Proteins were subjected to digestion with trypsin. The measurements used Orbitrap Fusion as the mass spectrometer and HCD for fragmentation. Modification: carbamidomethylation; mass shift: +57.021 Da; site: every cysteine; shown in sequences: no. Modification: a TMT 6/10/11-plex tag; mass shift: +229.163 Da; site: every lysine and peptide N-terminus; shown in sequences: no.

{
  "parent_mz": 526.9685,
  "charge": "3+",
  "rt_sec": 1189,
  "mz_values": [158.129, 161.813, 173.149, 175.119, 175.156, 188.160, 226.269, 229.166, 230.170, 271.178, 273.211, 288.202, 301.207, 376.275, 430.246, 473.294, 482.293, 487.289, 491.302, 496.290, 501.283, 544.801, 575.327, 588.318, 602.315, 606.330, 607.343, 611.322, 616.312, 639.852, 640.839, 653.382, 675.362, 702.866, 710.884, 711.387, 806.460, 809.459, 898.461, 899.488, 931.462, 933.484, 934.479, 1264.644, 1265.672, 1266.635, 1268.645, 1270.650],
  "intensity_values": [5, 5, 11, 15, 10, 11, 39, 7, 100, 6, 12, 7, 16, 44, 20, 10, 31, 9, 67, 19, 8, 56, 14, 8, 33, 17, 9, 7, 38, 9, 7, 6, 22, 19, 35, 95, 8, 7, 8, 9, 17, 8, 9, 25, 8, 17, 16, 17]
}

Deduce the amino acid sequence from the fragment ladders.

A neutral mass of 1577.884 Da follows from the precursor at m/z 526.9685 with charge 3+.

y ladder, read from the C-terminal end, beginning with water plus a proton (19.018):
y1 376.275: +357.257 = K(+229.16)
y2 491.302: +115.027 = D
y3 606.330: +115.028 = possibly D
From the final y ion to the full peptide (MH+): 972.56 = residues left unassigned

b ions, from the N-terminus, starting at a proton (1.007):
b1 301.207: +300.200 = A with the terminal +229.16
b2 430.246: +129.039 = E
b3 501.283: +71.037 = A
b4 616.312: +115.029 = D

Across the two ladders, b 616.312 to the complement of y 606.330: 357.26 = K(+229.16)

Sequence with mass gaps: AEADK[115.028 Da]DK.

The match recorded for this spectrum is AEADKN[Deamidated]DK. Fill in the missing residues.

115.028 = N[Deamidated] (calculated 115.027)
Calculated mass 1577.887 Da; observed 1577.884 Da.

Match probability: 99%
Peak labels: 230.170 tag ion, 273.211 a1, 301.207 b1, 376.275 y1, 430.246 b2, 473.294 a3, 482.293 y4^2, 487.289 b5^2, 491.302 y2, 501.283 b3, 544.801 b6^2, 575.327 y6^2, 588.318 y3-H2O, 602.315 b7^2, 606.330 y3, 616.312 b4, 639.852 y7^2